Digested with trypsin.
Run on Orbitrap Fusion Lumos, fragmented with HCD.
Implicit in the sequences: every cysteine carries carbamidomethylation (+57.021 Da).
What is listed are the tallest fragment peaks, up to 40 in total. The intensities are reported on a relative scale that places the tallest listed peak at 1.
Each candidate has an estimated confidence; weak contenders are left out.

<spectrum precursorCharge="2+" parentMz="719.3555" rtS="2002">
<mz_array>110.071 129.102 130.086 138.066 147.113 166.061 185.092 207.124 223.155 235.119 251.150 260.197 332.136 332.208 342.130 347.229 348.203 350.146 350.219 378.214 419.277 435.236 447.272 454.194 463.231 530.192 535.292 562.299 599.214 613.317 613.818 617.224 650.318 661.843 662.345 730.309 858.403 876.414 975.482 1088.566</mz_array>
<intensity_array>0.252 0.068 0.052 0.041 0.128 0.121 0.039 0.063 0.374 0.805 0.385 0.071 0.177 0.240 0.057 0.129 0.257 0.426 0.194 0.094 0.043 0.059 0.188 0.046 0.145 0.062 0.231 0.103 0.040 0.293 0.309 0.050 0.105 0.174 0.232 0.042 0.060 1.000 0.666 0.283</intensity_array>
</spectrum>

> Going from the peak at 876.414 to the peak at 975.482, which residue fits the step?
Observed 99.068, residue mass 99.068, matched to valine (V).

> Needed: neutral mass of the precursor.
1436.696 Da. Working: subtract the proton mass 1.00728 from the m/z, then multiply by 2.

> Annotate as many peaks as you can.
mz,ion
110.071,immonium H
129.102,y1-H2O
130.086,y1-NH3
147.113,y1
185.092,a2
207.124,internal-PH-CO
223.155,internal-HI-CO
235.119,internal-PH
251.150,internal-HI
260.197,y2
332.136,b3-H2O
342.130,internal-PED
347.229,y3
348.203,internal-PHI
350.146,b3
350.219,internal-HIV
435.236,a4
447.272,internal-PHIV
463.231,b4
530.192,internal-PEDGM
535.292,y5
562.299,b5
613.317,y11++
613.818,y11++ isotope
617.224,internal-PEDGMS
650.318,y6
661.843,y12++
662.345,y12++ isotope
858.403,y8-H2O
876.414,y8
975.482,y9
1088.566,y10

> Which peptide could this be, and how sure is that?
DPHIVPEDGMSLK
Confidence in the match: very strong, 99%
Also possible: n/a